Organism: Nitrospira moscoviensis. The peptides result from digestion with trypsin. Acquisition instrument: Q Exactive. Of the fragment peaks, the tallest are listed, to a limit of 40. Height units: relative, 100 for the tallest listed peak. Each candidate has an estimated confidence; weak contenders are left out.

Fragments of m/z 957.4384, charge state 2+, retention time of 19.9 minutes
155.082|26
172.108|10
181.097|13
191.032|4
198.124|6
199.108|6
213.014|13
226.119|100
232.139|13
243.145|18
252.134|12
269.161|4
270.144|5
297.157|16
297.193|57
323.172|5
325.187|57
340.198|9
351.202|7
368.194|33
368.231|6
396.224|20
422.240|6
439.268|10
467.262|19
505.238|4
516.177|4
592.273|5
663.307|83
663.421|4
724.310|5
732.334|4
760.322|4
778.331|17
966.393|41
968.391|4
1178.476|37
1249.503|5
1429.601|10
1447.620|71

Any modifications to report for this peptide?
Yes (deamidation on N14).

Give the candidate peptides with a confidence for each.
AAPGAVPTAPDGMN(deam)ASGSEGR
Estimated confidence: 0.99

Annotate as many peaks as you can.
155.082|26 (internal PG)
172.108|10 (?)
181.097|13 (internal PT-H2O)
191.032|4 (?)
198.124|6 (?)
199.108|6 (internal PT)
213.014|13 (?)
226.119|100 (internal APG)
232.139|13 (y2)
243.145|18 (?)
252.134|12 (internal PTA-H2O)
269.161|4 (a4)
270.144|5 (internal PTA)
297.157|16 (b4)
297.193|57 (?)
323.172|5 (?)
325.187|57 (internal PGAV)
340.198|9 (a5)
351.202|7 (?)
368.194|33 (b5)
368.231|6 (?)
396.224|20 (?)
422.240|6 (internal PGAVP)
439.268|10 (a6)
467.262|19 (b6)
505.238|4 (y5)
516.177|4 (internal PDGMN(deam))
592.273|5 (y6)
663.307|83 (y7)
663.421|4 (?)
724.310|5 (y15^2)
732.334|4 (?)
760.322|4 (y8-H2O)
778.331|17 (y8)
966.393|41 (y10)
968.391|4 (?)
1178.476|37 (y12)
1249.503|5 (y13)
1429.601|10 (y15-H2O)
1447.620|71 (y15)

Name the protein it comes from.
Peptidoglycan-associated protein (pal, A0A0K2GHI3), residues 46 to 66.

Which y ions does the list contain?
y2, y5, y6, y7, y8, y10, y12, y13 and y15.

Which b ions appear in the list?
b4, b5 and b6.